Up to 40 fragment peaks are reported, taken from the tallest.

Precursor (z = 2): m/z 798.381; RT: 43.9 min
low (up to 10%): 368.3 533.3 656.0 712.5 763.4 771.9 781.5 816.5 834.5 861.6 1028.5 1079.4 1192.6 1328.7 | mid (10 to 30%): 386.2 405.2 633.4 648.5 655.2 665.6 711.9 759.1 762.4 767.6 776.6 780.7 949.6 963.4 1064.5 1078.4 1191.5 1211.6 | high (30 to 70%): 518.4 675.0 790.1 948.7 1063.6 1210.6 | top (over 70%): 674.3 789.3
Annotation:
- b3-18, 368.3
- b3, 386.2
- y3, 405.2
- y4, 518.4
- b4, 533.3
- y5, 633.4
- b5, 648.5
- y11(2+), 674.3
- y6, 762.4
- y6+i, 763.4
- prec-18(2+), 789.3
- b7-18, 816.5
- b7, 834.5
- y7, 861.6
- y8, 948.7
- y8+i, 949.6
- b8, 963.4
- y9, 1063.6
- y9+i, 1064.5
- b9, 1078.4
- b9+i, 1079.4
- b10, 1191.5
- b10+i, 1192.6
- y10, 1210.6
- y10+i, 1211.6
- b11, 1328.7
Assignment: TFHFDSVEDIHSR[Label:13C(6)]
ID confidence: 0.99
PTMs: a heavy SILAC label on R13 | Molecular formula: C64[13C]6H100N20O23 | Organism: Mus musculus | Observed mass: 1594.747 Da | Order not shown by the fragments: T1-F2, S12-R13

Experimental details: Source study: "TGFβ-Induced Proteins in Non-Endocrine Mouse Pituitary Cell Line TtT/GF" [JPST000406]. Species sampled: Mus musculus. Conditions of this sample: strain: TtT/GF; material: cultured cells; silac mix: vehicle (light) and SB431542 TGFβ receptor I inhibitor (heavy); fraction: fraction 9. The proteins were cleaved with trypsin. Data acquired on LTQ Orbitrap. Fragment m/z values are accurate only to about 0.5.